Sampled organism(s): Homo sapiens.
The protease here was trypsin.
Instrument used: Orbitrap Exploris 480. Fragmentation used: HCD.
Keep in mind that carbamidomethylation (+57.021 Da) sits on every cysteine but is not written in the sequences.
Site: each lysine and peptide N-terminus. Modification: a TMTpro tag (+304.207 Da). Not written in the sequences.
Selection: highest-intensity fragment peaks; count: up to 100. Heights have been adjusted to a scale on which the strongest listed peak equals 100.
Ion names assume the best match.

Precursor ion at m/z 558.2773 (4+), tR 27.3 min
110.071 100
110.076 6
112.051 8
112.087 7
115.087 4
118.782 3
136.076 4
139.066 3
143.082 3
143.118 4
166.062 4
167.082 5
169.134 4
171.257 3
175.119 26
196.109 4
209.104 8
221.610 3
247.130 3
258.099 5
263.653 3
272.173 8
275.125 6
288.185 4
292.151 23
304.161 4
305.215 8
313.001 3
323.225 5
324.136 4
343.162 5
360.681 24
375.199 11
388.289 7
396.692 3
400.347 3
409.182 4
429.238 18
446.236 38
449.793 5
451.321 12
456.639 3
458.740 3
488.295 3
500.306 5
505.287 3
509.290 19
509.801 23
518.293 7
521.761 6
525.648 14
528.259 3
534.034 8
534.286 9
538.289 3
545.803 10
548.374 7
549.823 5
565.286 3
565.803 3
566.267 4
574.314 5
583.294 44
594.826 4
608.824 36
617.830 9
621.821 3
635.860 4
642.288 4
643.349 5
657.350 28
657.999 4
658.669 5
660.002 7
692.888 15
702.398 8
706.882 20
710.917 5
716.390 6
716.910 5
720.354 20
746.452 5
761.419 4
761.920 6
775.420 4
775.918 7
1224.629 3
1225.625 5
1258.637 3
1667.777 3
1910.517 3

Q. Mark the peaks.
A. y1 at 175.119, y2 at 304.161, y3 at 375.199, y4 at 446.236, y5 at 583.294, y5++ at 292.151, y6 at 720.354, y6++ at 360.681, y8++ at 458.740, b3++ at 288.185, b8++ at 545.803, b9++ at 574.314, y5-H2O at 565.286, y5-NH3 at 566.267, y10-H3PO4++ at 521.761, b9-NH3++ at 565.803, b10-H3PO4++ at 608.824, b11-H3PO4++ at 657.350, b12-H3PO4++ at 706.882, b13-H3PO4++ at 775.420, int AA-CO at 115.087, int AA at 143.082, int HA at 209.104, int HH-CO at 247.130, int HH at 275.125, int HAAE at 409.182, H immonium at 110.071, R-NH3 immonium at 112.087, Y immonium at 136.076, whole tag at 305.215

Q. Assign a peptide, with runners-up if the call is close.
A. GGRPPSYAGS(+79.97)PVHHAAER - 99%

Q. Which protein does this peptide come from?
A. SRC kinase signaling inhibitor 1 (SRCIN1, Q9C0H9), residues 334 to 351.

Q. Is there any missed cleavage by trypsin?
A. No site was missed.

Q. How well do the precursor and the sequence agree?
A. The expected m/z is 558.2764, making the error +1.6 ppm.

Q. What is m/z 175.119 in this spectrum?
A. What appears at m/z 175.119 is y1, namely the last residue (R), charge 1+.